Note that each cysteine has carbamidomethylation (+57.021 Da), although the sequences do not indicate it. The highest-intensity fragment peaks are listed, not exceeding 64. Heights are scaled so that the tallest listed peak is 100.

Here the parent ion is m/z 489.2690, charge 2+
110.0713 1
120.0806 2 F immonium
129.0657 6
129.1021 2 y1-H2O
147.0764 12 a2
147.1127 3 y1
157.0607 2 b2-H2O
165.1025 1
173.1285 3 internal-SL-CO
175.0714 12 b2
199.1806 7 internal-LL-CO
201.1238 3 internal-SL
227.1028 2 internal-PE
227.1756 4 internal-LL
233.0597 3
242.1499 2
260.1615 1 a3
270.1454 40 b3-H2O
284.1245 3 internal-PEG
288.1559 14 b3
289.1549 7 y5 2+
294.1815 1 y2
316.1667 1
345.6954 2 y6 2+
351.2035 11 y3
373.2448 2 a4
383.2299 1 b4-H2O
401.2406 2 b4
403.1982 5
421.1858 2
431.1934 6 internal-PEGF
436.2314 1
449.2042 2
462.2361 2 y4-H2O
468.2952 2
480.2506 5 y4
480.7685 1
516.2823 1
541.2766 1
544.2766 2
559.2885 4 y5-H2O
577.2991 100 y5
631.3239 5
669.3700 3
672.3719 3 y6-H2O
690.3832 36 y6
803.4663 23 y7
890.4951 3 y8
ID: SSLLPEGFK (confidence 99%)
Mods: none | Calculated mass: 976.5229 Da | Mass error: +0.5 ppm | Intensity explained: 89% | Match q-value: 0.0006 | Measured neutral mass: 976.523 Da | Residues the ladder does not order: none

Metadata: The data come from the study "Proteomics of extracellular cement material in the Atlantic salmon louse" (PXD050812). The biological source of the sample is Lepeophtheirus salmonis. The study characterises major vault protein paralogues in the salmon louse and their expression across tissues. A single gel band at about 100 kDa from cement of adult female lice was analysed by proteomics to identify the protein. Sample conditions: material: cement (egg string material); time: adult female; extract: SDS-PAGE gel band at 100 kDa. The peptides result from digestion with trypsin. Spectra were acquired by HCD fragmentation; the instrument was Orbitrap Eclipse.